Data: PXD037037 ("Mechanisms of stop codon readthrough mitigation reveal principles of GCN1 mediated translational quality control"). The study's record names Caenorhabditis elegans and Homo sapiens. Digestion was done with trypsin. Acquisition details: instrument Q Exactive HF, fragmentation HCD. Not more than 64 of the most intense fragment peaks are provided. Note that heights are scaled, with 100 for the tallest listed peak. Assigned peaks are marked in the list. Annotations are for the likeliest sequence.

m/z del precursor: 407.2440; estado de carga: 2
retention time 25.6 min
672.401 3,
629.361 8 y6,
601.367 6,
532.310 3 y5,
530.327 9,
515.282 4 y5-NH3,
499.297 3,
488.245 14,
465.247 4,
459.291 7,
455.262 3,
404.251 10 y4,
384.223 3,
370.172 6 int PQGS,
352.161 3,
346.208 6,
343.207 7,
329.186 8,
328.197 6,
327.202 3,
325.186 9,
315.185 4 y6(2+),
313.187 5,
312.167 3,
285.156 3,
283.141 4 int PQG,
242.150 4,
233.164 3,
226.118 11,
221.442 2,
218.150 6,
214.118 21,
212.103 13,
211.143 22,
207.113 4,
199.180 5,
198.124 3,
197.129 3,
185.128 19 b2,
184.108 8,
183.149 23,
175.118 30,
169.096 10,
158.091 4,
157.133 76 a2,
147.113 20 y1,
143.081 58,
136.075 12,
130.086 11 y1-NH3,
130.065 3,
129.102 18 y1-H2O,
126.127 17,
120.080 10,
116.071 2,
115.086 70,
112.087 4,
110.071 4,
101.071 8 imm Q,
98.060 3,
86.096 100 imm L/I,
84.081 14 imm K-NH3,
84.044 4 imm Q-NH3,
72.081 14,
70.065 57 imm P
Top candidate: ALPQGSIK
Confidence in the match: 0.99
Modifications: none
Chemical formula: C36H64N10O11
Calculated monoisotopic mass: 812.4756 Da
Precursor mass error: -2.6 ppm
Cleavages seen: 4 of 7
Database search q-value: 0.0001
Protein's organism: Homo sapiens
Neutral mass: 812.473 Da
Order not fixed by the main ion series: A1-L2, G5-I7